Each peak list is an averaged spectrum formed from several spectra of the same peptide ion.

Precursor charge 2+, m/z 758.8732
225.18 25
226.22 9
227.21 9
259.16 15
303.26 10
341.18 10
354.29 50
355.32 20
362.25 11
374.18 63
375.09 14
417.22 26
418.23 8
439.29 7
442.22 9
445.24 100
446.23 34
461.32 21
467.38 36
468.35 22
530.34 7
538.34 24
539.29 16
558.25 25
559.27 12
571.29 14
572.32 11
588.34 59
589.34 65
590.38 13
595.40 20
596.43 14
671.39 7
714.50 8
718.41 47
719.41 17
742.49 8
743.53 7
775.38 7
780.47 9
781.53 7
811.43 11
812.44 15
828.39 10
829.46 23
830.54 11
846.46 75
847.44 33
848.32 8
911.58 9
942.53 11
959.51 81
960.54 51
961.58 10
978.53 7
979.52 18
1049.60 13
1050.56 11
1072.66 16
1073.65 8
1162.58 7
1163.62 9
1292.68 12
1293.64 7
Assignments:
m/z 303.26: y2 +QR
m/z 461.32: y4 +SA
m/z 589.34: y5 +Q
m/z 718.41: y6 +E
m/z 846.46: y7 +Q
m/z 959.51: y8 +L
m/z 1072.66: y9 +L
m/z 259.16: b2 +Q(pyro)F
m/z 445.24: b4 +DA
m/z 558.25: b5 +L
m/z 671.39: b6 +L
m/z 571.29: y5-18
m/z 829.46: y7-17
m/z 942.53: y8-17
m/z 417.22: a4
m/z 530.34: a5
m/z 374.18: b3 or y3
m/z 446.23: b4 isotope
m/z 559.27: b5 isotope
m/z 590.38: y5 isotope
m/z 719.41: y6 isotope
m/z 830.54: y7-17 isotope
m/z 847.44: y7 isotope
m/z 960.54: y8 isotope
m/z 1073.65: y9 isotope
Suggested sequence: Q(pyro)FDALLQEQSAQR (confident, 99%)
Chemical formula: C65H101N19O23 | Calculated mass: 1515.7318 Da | Explained intensity: 58% | Bond coverage: 8 of 12 | From protein: Flavodoxin YqcA (yqcA, P65367) | Position in protein: 106-118 | Taxon: Escherichia coli | Stretches of unproven order: Q1-F2, D3-A4, S10-A11, Q12-R13

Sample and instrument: Sampled organism(s): Escherichia coli. Fragmentation method: HCD. Fragments were measured at unit resolution, so match them within 0.5 m/z.